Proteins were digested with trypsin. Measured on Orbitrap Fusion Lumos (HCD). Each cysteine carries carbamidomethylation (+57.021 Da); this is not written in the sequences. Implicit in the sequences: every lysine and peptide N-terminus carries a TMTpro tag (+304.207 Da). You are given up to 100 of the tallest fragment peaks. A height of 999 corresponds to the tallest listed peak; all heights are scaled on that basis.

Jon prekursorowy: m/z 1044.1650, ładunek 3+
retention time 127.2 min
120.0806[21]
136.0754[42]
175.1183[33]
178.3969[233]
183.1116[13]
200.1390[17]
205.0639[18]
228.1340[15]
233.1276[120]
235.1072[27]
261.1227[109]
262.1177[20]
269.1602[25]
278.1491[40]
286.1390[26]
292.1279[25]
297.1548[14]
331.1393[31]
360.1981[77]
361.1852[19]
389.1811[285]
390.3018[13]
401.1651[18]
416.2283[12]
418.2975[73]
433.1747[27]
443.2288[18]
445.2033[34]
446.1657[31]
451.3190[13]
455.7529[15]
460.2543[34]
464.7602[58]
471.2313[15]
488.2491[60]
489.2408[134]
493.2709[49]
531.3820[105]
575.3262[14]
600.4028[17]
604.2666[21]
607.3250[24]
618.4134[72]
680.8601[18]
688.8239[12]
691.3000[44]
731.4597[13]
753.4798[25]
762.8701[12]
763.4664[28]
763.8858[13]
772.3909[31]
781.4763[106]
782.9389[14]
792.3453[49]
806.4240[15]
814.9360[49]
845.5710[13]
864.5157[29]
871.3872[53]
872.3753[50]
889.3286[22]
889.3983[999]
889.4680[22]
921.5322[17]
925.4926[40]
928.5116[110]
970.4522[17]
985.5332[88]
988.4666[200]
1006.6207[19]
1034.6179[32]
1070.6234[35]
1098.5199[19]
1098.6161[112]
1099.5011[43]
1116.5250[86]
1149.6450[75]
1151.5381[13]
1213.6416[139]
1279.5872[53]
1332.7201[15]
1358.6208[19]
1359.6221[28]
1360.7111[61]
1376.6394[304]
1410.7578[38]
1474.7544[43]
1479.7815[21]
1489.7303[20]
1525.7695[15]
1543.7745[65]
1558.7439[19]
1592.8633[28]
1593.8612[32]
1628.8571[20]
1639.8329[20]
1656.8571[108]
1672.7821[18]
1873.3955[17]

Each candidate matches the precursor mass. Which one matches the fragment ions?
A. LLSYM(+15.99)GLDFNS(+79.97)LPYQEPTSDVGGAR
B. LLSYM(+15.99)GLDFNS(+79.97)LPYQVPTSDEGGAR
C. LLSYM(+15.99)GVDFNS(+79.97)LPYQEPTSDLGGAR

Answer: B

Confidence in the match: 99%
Peak annotations: 175.1183 [y_1], 360.1981 [y_4], 489.2408 [y_5], 604.2666 [y_6], 691.3000 [y_7], 792.3453 [y_8], 889.3983 [y_9], 445.2033 [y_9++], 988.4666 [y_10], 1116.5250 [y_11], 1279.5872 [y_12], 1376.6394 [y_13], 688.8239 [y_13++], 1489.7303 [y_14], 418.2975 [b_1], 531.3820 [b_2], 618.4134 [b_3], 781.4763 [b_4], 928.5116 [b_5], 985.5332 [b_6], 1098.6161 [b_7], 1213.6416 [b_8], 1360.7111 [b_9], 1474.7544 [b_10], 471.2313 [y_5-H2O], 871.3872 [y_9-H2O], 872.3753 [y_9-NH3], 970.4522 [y_10-H2O], 1098.5199 [y_11-H2O], 1099.5011 [y_11-NH3], 1358.6208 [y_13-H2O], 1359.6221 [y_13-NH3], 1558.7439 [y_15-H3PO4], 1672.7821 [y_16-H3PO4], 600.4028 [b_3-H2O], 763.4664 [b_4-H2O], 864.5157 [b_5-CH4SO], 921.5322 [b_6-CH4SO], 1034.6179 [b_7-CH4SO], 1149.6450 [b_8-CH4SO], 1410.7578 [b_10-CH4SO], 1543.7745 [b_11-H3PO4], 1656.8571 [b_12-H3PO4], 390.3018 [a_1], 753.4798 [a_4], 1070.6234 [a_7], 1332.7201 [a_9], 200.1390 [int QV-CO], 205.0639 [int M(+15.99)G], 228.1340 [int QV], 233.1276 [int PY-CO], 261.1227 [int PY], 262.1177 [int FN], 286.1390 [int GLD], 292.1279 [int YQ], 389.1811 [int PYQ], 401.1651 [int PTSD], 433.1747 [int M(+15.99)GLD], 488.2491 [int PYQV], 120.0806 [immonium F], 136.0754 [immonium Y]